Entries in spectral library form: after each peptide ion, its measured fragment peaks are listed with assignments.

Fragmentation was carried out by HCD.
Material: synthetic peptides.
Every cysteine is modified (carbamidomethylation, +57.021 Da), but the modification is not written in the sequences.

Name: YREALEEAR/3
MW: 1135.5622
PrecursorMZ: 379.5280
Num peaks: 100
110.072 3
112.087 9 immonium R-NH3
113.071 4
114.066 12
115.087 9
116.071 13
119.049 2
120.081 3
129.102 3
130.050 4
130.097 3
136.076 27 immonium Y
155.082 6
157.109 4 y1-H2O
157.133 2
158.092 37 y1-NH3
167.082 2
173.092 5 EA-CO internal
175.119 63 y1
179.098 4 y3-H2O^2+
180.624 2
183.076 5 EA-H2O internal
185.103 2
186.124 4
187.108 4
194.621 2
195.077 6
201.086 4 EA internal
204.137 2
211.115 7
212.103 2
213.087 6
215.139 4 LE-CO internal
225.111 5 b3^2+
229.130 27 y2-NH3
231.098 6 EE-CO internal
237.626 2
241.082 9 EE-H2O internal
241.129 2
243.135 3 LE internal
245.146 5
246.156 100 y2
246.632 9
259.093 6 EE internal
259.140 4
260.140 2
261.122 6
266.115 2
269.124 4
269.161 2
280.664 2
284.123 2
286.151 3 RE internal
294.169 2
294.661 3
297.156 2
302.161 2 b2-H2O
303.144 60 b2-NH3
303.174 8
312.119 2
314.145 5
320.171 40 b2
329.194 3
338.182 2
339.178 2
340.162 13
341.160 2
357.188 27 y3-H2O
358.187 6
375.198 55 y3
385.183 10
404.190 3
415.163 2
421.219 52 a3
431.203 3 b3-H2O
432.188 14 b3-NH3
442.275 2
448.231 5
449.214 85 b3
451.212 2
468.219 5
469.211 2
474.247 6
475.237 3
476.254 2
486.231 40 y4-H2O
492.256 93 a4
502.242 4 b4-H2O
503.226 6 b4-NH3
504.241 60 y4
517.279 2
519.266 3
520.251 86 b4
587.326 3
588.322 2
605.340 41 a5
617.327 6 y5
633.337 15 b5
734.382 4 a6
762.374 2 b6
Certainty: 0.99